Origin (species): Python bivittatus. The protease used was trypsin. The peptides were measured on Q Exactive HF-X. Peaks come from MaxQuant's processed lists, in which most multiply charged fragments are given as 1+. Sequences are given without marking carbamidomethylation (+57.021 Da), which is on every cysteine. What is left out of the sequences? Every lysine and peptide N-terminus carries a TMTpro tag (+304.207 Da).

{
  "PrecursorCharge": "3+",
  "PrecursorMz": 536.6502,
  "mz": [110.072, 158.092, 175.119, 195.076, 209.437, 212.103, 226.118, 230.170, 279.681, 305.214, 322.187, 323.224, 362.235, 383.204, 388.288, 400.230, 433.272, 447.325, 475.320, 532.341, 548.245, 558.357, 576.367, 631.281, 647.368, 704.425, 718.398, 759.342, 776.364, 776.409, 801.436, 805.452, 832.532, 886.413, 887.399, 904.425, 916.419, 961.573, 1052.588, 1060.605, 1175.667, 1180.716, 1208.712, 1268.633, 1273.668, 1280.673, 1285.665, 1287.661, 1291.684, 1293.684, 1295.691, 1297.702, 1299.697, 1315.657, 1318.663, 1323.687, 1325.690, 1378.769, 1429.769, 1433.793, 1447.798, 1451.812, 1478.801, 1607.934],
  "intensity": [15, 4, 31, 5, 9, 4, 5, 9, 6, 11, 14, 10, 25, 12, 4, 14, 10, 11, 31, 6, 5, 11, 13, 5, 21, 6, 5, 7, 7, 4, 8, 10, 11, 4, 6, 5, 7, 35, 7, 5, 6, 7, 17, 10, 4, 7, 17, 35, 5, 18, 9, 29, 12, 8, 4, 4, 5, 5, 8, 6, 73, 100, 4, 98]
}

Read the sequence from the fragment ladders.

With m/z 536.6502 and charge 3+, the precursor has a neutral mass of 1606.929 Da.

y ions in order from the C-terminus, measured from water plus a proton (19.018):
y1 175.119: +156.101 = R
y3 400.230: +225.111 = a gap, perhaps P + Q
y4 832.532: +432.302 = K(+304.21)
y5 961.573: +129.041 = E
y7 1175.667: +214.094 = a gap, perhaps D + V
Subtracting the last y ion from MH+: 432.27 = Q with the terminal +304.21

Reading the b ions from the N-terminus, with a proton (1.007) as the start:
b1 433.272: +432.265 = Q with the terminal +304.21
b2 532.341: +99.069 = V
b3 647.368: +115.027 = D
b4 776.409: +129.041 = E
b5 1208.712: +432.303 = K(+304.21)
Beyond the last b ion, up to the whole peptide (MH+, less water): 381.21 = a stretch that the mass alone does not identify

Result: QVDEK[gap 225.111]R, incomplete where a mass is shown.

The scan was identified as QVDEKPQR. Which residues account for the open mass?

PQ weighs 225.111, for the gap of 225.111.
Whole peptide: calculated 1606.929 Da, measured 1606.929.

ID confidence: 0.99
Labelled peaks:
158.09 y1-NH3
175.12 y1
305.21 cleaved tag
383.20 y3-NH3
400.23 y3
433.27 b1
532.34 b2
647.37 b3
776.41 b4
832.53 y4
961.57 y5
1175.67 y7
1180.72 a5
1208.71 b5
1607.93 precursor